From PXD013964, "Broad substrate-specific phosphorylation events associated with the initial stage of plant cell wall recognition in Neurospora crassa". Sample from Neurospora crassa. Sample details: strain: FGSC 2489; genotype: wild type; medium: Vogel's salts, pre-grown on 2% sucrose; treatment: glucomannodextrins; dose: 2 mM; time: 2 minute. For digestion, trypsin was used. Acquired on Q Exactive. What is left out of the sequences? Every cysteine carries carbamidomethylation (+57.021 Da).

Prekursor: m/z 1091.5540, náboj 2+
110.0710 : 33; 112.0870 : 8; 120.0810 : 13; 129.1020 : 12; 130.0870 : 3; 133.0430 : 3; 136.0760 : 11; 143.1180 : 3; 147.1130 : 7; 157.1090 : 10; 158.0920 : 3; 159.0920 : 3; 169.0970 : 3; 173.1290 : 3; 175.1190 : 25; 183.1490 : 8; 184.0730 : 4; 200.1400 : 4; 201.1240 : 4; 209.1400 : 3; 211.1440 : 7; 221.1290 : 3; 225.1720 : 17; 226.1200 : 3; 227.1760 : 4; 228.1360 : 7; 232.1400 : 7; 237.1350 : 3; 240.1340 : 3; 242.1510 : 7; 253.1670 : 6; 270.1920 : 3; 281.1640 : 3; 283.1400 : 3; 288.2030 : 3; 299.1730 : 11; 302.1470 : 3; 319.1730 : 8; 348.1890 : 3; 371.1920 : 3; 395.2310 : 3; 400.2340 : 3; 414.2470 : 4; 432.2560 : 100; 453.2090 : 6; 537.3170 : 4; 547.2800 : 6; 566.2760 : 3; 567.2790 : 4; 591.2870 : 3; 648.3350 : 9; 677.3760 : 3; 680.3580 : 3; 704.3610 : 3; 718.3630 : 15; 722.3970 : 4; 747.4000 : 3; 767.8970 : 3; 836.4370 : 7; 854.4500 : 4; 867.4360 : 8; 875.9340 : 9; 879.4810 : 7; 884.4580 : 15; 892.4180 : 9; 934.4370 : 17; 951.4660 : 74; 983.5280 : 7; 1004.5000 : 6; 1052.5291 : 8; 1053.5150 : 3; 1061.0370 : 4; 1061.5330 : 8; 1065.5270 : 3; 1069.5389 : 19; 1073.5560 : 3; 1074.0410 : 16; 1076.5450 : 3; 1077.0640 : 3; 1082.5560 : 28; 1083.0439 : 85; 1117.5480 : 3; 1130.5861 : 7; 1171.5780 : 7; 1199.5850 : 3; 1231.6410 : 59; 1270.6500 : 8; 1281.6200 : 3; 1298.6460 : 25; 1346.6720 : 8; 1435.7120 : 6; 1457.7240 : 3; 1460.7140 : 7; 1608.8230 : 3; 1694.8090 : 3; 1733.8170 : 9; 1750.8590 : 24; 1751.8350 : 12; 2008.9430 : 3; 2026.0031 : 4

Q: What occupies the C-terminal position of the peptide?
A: Residue: arginine (R).

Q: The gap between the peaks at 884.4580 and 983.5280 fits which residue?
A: The residue matching the gap of 99.0700 is valine (V), residue mass 99.0684.

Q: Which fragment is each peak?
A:
175.1190 → y1+
232.1400 → y2+
319.1730 → y3+
432.2560 → y4+
547.2800 → y5+
648.3350 → y6+
747.4000 → y7+
884.4580 → y8+
983.5280 → y9+
1130.5861 → y10+
1231.6410 → y11+
1346.6720 → y12+
1460.7140 → y13+
1694.8090 → y15+
2026.0031 → y18+
270.1920 → b2+
722.3970 → b6+
836.4370 → b7+
951.4660 → b8+
1052.5291 → b9+
1199.5850 → b10+
1298.6460 → b11+
1435.7120 → b12+
718.3630 → b12++
767.8970 → b13++
1750.8590 → b15+
875.9340 → b15++
1004.5000 → b18++
157.1090 → y1-H2O+
158.0920 → y1-NH3+
302.1470 → y3-NH3+
414.2470 → y4-H2O+
867.4360 → y8-NH3+
253.1670 → b2-NH3+
400.2340 → b3-NH3+
934.4370 → b8-NH3+
591.2870 → b10-H2O++
1281.6200 → b11-NH3+
1733.8170 → b15-NH3+
1270.6500 → a11+
1082.5560 → p-H2O++
1083.0439 → p-NH3++
173.1290 → internal VT-CO
201.1240 → internal VT
209.1400 → internal VH-CO
237.1350 → internal VH
348.1890 → internal TFV
453.2090 → internal HVTD
110.0710 → imm H
112.0870 → imm R-NH3
120.0810 → imm F

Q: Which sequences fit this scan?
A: RIFASFNDTFVHVTDLSGR, 0.99

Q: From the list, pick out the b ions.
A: b2, b6, b7, b8, b9, b10, b11, b12, b13, b15 and b18.

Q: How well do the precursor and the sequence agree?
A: m/z calculated: 1091.5556. Resulting error: -1.5 ppm.

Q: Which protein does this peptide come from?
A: Small ribosomal subunit protein uS11 (rps-14, P19115), residues 31 to 49.